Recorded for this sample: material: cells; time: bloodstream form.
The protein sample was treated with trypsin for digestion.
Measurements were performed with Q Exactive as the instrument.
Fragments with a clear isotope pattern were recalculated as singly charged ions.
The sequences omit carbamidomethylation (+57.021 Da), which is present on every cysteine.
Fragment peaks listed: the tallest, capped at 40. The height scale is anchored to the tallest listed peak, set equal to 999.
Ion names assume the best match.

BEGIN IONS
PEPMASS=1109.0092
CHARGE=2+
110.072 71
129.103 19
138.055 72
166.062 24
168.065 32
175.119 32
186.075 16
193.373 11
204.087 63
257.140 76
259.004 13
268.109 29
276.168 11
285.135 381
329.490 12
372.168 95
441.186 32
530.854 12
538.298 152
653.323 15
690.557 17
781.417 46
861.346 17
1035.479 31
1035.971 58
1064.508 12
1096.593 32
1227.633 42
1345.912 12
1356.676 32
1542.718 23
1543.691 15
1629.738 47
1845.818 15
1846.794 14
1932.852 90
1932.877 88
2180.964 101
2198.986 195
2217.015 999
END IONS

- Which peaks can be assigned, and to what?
  m/z 175.119: y1 +R
m/z 276.168: y2 +T
m/z 538.298: y4 +YV
m/z 653.323: y5 +D
m/z 781.417: y6 +K
m/z 1096.593: y9 +TTL
m/z 1227.633: y10 +M
m/z 1356.676: y11 +E
m/z 1542.718: y13 +GE
m/z 1845.818: y16 +SES
m/z 1932.877: y17 +S
m/z 1035.479: y18 2+ +H
m/z 285.135: b2 +FH
m/z 372.168: b3 +S
m/z 861.346: b8
m/z 441.186: b4-H2O
m/z 257.140: a2
m/z 2217.015: p
m/z 110.072: immonium H

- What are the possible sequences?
  FHSSESGEEMTTLKDYVTR
Conf.: almost certain

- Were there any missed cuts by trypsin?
  1 (after K14).

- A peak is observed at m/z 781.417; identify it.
  The ion y6 accounts for m/z 781.417: the last 6 residues (KDYVTR), charge 1+.

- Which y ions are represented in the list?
  y1, y2, y4, y5, y6, y9, y10, y11, y13, y16, y17 and y18.

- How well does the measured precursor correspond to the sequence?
  Error in ppm: -0.8 (calculated m/z 1109.0101).